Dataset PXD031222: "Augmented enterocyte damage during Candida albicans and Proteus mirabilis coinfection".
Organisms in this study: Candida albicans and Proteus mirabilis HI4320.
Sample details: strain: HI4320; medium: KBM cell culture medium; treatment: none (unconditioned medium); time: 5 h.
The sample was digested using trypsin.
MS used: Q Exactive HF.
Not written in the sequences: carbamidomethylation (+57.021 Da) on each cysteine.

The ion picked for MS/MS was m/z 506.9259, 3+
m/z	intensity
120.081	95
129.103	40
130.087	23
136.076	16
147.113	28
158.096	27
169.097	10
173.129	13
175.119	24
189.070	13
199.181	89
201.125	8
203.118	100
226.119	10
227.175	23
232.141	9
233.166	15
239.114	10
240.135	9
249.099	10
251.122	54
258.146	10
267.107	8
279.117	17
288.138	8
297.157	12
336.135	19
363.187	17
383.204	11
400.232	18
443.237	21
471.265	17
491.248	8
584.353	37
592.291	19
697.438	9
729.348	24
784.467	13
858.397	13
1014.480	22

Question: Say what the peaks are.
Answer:
147.113	y(1)
363.187	y(3)
491.248	y(4)
592.291	y(5)
729.348	y(6)
858.397	y(7)
1014.480	y(9)
227.175	b(2)
129.103	y(1)-H2O
130.087	y(1)-NH3
258.146	y(2)-H2O
288.138	y(5)-NH3++
199.181	a(2)
189.070	internal-MG
239.114	internal-HT
249.099	internal-EH-H2O
251.122	internal-FM-CO
267.107	internal-EH
279.117	internal-FM
336.135	internal-FMG
120.081	immonium F

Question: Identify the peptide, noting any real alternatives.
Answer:
* LIFMGVEHTQSEK - 99%
Probable co-eluting peptide: GAVSILAPAGR [z=2] - y(1) 175.119, y(2) 232.141, y(4) 400.232, y(5) 471.265, y(6) 584.353, y(7) 697.438, y(8) 784.467